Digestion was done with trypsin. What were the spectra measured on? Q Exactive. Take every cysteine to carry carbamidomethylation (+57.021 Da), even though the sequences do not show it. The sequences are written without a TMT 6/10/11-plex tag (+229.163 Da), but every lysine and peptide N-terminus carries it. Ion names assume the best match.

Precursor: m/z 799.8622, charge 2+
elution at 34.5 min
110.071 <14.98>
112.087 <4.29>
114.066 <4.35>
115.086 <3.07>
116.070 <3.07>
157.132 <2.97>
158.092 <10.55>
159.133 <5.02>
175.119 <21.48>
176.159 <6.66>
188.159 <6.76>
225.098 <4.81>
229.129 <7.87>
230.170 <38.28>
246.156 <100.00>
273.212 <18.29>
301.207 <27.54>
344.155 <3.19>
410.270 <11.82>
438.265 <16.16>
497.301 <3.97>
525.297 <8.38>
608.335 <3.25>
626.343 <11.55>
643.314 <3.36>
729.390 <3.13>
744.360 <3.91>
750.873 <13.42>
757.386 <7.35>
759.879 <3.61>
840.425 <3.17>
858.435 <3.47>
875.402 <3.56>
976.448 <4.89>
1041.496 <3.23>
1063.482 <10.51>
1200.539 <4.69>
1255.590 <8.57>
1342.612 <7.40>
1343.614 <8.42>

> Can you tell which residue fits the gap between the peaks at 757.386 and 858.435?
Here the gap is 101.049, a match for threonine (T) with its residue mass of 101.048.

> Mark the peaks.
* 110.071 = H immonium
* 112.087 = R-NH3 immonium
* 158.092 = y1-NH3
* 175.119 = y1
* 225.098 = internal-HS
* 229.129 = y2-NH3
* 230.170 = intact tag
* 246.156 = y2
* 273.212 = a1
* 301.207 = b1
* 344.155 = y3-NH3
* 410.270 = a2
* 438.265 = b2
* 497.301 = a3
* 525.297 = b3
* 608.335 = b4-H2O
* 626.343 = b4
* 643.314 = y7-H3PO4
* 729.390 = a5
* 744.360 = y8-H3PO4
* 750.873 = precursor-H3PO4²⁺
* 757.386 = b5
* 840.425 = b6-H2O
* 858.435 = b6
* 875.402 = y9-H3PO4
* 976.448 = y10-H3PO4
* 1041.496 = b9-H3PO4
* 1063.482 = y11-H3PO4
* 1200.539 = y12-H3PO4
* 1255.590 = b11-H3PO4

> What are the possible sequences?
AHSTMTGS(+79.97)GVDAR (95%)

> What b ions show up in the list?
b1, b2, b3, b4, b5 and b6.

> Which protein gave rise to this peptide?
Autophagy-related protein 9A (ATG9A, Q7Z3C6), residues 668 to 680.

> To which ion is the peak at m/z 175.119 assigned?
m/z 175.119: y1, the last residue (R), charge 1+.